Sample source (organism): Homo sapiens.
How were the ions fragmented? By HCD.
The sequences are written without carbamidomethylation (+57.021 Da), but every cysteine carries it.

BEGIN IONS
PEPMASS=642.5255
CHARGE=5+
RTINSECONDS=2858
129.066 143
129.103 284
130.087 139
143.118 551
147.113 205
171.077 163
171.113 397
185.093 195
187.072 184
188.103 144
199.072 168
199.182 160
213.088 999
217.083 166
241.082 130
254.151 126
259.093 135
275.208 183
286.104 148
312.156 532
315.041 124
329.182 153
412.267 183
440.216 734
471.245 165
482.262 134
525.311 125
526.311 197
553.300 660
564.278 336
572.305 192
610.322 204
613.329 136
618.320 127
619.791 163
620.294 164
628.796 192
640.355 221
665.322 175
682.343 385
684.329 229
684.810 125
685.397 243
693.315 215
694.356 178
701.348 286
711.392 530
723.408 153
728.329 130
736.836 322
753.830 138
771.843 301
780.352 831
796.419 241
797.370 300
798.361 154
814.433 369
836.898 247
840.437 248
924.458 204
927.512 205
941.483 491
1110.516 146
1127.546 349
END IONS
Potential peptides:
#1 VAPDVQIEDGKGTILISSEEGETEANNHKK 0.99
Elemental formula: C135H222N38O52
Matched intensity: 74%
Cleavages seen: 18 of 29
Assigned peaks:
| m/z | ion |
|---|---|
| 213.088 | PD internal |
| 780.352 | y14^2 |
| 440.216 | PDVQ internal |
| 553.300 | PDVQI internal |
| 143.118 | a2 |
| 312.156 | PDV internal |
| 711.392 | y6 |
| 941.483 | y8 |
| 171.113 | b2 |
| 682.343 | PDVQIE internal |
| 1127.546 | y10 |
| 564.278 | y10^2 |
| 736.836 | y13^2 |
| 771.843 | y14-NH3^2 |
| 129.103 | y1-H2O |
| 840.437 | y7 |
| 836.898 | y15^2 |
| 640.355 | y5 |
| 693.315 | y12^2 |
| 147.113 | y1 |
| 924.458 | y8-NH3 |
| 610.322 | b6 |
| 526.311 | y4 |
| 185.093 | PD-CO internal |
| 628.796 | y11^2 |
| 187.072 | EG internal |
| 275.208 | y2 |
| 412.267 | y3 |
| 199.072 | SE-H2O internal |
| 217.083 | SE internal |
| 471.245 | y8^2 |
| 620.294 | y11-H2O^2 M+1 |
| 619.791 | y11-H2O^2 |
| 723.408 | b7 |
| 1110.516 | y10-NH3 |
| 130.087 | y1-NH3 |
| 259.093 | EE internal |
| 482.262 | b5 |
| 241.082 | EE-H2O internal |
| 728.329 | y13-NH3^2 |
| 684.810 | y12-NH3^2 |